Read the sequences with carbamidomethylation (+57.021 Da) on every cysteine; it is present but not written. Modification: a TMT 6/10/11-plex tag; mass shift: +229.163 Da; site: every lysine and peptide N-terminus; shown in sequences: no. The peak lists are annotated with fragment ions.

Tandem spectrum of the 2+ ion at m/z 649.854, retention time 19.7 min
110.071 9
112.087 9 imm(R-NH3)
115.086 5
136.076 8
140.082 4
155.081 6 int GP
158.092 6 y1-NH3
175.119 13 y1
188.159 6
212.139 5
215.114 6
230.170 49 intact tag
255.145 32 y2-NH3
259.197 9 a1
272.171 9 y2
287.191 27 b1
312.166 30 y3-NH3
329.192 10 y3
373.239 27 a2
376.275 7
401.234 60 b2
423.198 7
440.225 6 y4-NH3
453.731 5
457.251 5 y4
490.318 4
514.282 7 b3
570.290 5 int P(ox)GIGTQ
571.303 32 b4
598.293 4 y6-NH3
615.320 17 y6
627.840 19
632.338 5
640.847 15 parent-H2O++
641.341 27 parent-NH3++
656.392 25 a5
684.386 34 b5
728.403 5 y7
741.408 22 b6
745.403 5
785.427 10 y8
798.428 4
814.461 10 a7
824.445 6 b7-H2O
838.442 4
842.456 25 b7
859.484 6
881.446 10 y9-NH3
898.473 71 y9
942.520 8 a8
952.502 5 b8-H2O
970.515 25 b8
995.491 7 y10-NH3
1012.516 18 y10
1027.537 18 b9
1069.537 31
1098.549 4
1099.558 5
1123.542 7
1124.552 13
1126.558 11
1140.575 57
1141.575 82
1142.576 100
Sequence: GNP(ox)GIGTQGPR
Conf.: highly likely
Molecular formula: C51[13C]4H92N17[15N]O18 | Calculated mass: 1297.6942 Da | Backbone bonds with an ion: 10 of 10 | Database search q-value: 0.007 | Order not shown by the fragments: none

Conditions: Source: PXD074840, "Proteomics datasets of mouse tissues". Taxonomy: Mus musculus. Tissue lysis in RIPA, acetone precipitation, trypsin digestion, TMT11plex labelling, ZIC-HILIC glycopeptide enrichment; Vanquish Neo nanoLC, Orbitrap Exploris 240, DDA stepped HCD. Experimental condition: strain: C57BL/6N; sex: male and female mixed in TMT set. The digestion used trypsin. Instrument and fragmentation method: Orbitrap Exploris 240, HCD.